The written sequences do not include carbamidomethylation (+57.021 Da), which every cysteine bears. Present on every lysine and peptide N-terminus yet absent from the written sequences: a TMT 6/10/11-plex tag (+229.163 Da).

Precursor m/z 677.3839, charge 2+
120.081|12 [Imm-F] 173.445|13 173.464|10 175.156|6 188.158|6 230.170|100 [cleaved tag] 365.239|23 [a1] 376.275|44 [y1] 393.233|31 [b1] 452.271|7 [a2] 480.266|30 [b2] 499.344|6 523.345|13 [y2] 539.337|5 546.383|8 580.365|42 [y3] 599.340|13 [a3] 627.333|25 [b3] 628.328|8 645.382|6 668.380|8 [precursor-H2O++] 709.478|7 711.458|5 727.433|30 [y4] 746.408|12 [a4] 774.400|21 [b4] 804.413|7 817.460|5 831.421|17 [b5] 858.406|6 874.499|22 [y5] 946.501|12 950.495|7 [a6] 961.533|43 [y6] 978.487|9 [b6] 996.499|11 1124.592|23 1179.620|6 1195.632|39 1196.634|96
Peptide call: YSFFGFK
Match probability: 99%
Chemical formula: C63[13C]8H98N10[15N]2O14
Calculated mass: 1352.7535 Da
Precursor error: -0.2 ppm
Share of listed intensity explained: 64%
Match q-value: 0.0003
Measured neutral mass: 1352.753 Da
Order not shown by the fragments: none

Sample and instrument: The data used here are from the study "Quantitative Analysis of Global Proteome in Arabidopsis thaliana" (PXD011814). Derived from Arabidopsis thaliana. Recorded for this sample: material: seedling. The digestion used trypsin. Recorded with HCD fragmentation (instrument: Q Exactive).